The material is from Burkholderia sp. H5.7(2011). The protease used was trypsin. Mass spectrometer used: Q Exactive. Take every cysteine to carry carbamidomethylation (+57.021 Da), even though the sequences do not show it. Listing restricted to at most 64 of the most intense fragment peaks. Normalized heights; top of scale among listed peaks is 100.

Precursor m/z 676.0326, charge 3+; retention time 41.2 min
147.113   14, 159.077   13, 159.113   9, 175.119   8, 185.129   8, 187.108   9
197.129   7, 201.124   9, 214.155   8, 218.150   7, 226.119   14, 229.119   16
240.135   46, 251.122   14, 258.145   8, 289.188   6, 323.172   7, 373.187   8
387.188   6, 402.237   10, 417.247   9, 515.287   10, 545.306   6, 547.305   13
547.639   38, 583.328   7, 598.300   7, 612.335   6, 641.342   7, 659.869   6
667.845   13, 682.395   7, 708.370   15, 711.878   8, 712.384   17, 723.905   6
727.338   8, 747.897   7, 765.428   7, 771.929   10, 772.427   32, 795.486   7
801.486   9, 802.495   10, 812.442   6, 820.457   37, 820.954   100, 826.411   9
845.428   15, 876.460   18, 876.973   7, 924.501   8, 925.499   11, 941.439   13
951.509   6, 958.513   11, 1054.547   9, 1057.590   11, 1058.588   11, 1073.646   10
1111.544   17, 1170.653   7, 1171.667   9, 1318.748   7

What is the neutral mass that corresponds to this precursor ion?
Multiplying (m/z − 1.00728) by 3 gives a neutral mass of 2025.076 Da.

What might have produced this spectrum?
1. ASVEPPQFIVLHYQGAAAK (confident)

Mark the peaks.
147.113 y1+, 218.150 y2+, 289.188 y3+, 417.247 y5+, 545.306 y6+, 708.370 y7+, 845.428 y8+, 958.513 y9+, 1057.590 y10+, 771.929 y14++, 820.457 y15++, 159.077 b2+, 258.145 b3+, 387.188 b4+, 659.869 b12++, 201.124 y2-NH3+, 876.460 y16-NH3++, 925.499 y17-H2O++, 240.135 b3-H2O+, 323.172 PPQ internal, 373.187 PQF internal, 583.328 PPQFI internal, 682.395 PPQFIV internal, 1058.588 y10+ M+1

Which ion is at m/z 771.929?
The ion observed at m/z 771.929 is y14++. It represents the last 14 residues (PQFIVLHYQGAAAK), charge 2+.